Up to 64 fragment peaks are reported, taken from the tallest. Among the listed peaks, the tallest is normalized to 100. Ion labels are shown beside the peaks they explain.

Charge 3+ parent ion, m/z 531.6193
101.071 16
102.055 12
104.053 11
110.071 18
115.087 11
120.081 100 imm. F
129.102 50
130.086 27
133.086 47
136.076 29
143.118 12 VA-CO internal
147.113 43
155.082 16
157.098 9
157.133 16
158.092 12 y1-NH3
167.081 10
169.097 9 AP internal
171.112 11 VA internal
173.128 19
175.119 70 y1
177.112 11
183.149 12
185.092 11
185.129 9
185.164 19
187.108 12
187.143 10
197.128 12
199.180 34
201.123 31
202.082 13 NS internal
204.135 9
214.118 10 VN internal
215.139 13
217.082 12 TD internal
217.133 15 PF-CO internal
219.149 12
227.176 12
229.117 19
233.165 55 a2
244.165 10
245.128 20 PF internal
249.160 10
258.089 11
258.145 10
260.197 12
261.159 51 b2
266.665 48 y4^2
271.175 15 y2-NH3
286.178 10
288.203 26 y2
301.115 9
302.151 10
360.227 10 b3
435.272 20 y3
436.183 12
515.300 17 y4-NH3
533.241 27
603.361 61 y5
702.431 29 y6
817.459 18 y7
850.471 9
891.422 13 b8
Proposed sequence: IFVNSNTDVAPFLR (prob. 0.99)
Modifications: none; Precursor error: +0.1 ppm; Share of listed intensity explained: 48%; Backbone bonds with an ion: 9 of 13; Protein match: Probable ATP-dependent RNA helicase DDX27 (DDX27, Q96GQ7); Residues: 392-405; Neutral mass: 1591.836 Da

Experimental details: Origin (species): Homo sapiens. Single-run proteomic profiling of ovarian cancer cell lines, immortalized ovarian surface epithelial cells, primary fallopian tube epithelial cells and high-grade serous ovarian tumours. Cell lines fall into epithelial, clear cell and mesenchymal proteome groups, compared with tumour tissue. The sample: material: cell line; strain: TYKNUCP. The proteins had been digested by trypsin. Fragmentation mode: HCD.